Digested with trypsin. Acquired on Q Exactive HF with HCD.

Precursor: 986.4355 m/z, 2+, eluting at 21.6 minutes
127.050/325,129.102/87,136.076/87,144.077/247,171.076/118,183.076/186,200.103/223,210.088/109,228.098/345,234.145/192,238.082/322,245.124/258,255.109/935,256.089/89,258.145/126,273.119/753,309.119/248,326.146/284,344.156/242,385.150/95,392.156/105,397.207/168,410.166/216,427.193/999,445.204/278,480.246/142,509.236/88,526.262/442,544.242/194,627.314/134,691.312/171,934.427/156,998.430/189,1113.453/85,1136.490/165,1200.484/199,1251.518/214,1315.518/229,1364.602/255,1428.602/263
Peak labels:
y1-H2O+: 129.102
Imm-Y: 136.076
a1+: 144.077
y2+: 234.145
a2+: 245.124
b2-H2O+: 255.109
b2-NH3+: 256.089
b2+: 273.119
b3-H2O+: 326.146
b3+: 344.156
y3+: 397.207
b4-H2O+: 427.193
b4+: 445.204
y4-CH4SO+: 480.246
b5-H2O+: 526.262
y4+: 544.242
y5-CH4SO+: 627.314
y5+: 691.312
y8-CH4SO+: 934.427
y8+: 998.430
y9+: 1113.453
y10-CH4SO+: 1136.490
y10+: 1200.484
y11-CH4SO+: 1251.518
y11+: 1315.518
y12-CH4SO+: 1364.602
Rank 1: (cam)-NTATVLDSDGSYFM(ox)YSK
Posterior probability: 75%
Measured neutral mass: 1970.856 Da